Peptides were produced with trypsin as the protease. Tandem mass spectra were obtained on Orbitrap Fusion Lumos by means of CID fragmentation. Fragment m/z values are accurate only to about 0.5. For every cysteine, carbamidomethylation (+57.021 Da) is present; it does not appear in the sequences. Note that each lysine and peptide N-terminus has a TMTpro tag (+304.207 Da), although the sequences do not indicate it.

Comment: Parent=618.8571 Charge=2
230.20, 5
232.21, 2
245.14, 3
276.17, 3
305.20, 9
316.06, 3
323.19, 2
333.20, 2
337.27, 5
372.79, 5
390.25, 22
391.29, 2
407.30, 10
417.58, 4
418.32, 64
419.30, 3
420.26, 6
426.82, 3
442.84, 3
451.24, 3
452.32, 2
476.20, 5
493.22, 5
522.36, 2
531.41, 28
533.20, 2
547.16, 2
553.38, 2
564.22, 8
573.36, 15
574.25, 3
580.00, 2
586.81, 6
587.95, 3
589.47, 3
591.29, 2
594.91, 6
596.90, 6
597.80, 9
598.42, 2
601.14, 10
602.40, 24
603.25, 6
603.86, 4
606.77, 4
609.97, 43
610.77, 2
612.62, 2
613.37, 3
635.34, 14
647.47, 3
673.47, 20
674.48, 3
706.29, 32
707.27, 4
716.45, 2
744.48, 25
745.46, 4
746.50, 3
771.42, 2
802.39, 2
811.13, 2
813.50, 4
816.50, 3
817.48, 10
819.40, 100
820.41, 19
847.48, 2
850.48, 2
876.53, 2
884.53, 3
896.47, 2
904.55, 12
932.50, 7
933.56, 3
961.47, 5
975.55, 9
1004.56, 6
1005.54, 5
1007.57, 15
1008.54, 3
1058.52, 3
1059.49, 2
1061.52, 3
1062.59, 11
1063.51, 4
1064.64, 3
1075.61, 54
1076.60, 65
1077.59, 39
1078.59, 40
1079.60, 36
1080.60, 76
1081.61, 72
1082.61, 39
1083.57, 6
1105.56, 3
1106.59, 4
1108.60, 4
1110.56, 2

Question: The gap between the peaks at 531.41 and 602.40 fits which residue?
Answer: That is a gap of 70.99, so it matches alanine (A) (residue mass 71.04).

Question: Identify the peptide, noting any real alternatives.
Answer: ILAAACASR (confident)

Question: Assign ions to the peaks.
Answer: 245.14 = y2-NH3 | 333.20 = y3 | 390.25 = a1 | 418.32 = b1 | 419.30 = b1 M+1 | 476.20 = y4-NH3 | 493.22 = y4 | 531.41 = b2 | 564.22 = y5 | 602.40 = b3 | 603.25 = b3 M+1 | 609.97 = parent-H2O++ | 635.34 = y6 | 673.47 = b4 | 674.48 = b4 M+1 | 706.29 = y7 | 707.27 = y7 M+1 | 744.48 = b5 | 745.46 = b5 M+1 | 802.39 = y8-NH3 | 819.40 = y8 | 820.41 = y8 M+1 | 904.55 = b6 | 975.55 = b7 | 1062.59 = b8 | 1063.51 = b8 M+1

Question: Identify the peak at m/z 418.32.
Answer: m/z 418.32 is identified as b1, representing the first residue (I), charge 1+.

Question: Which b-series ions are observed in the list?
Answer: b1, b2, b3, b4, b5, b6, b7 and b8.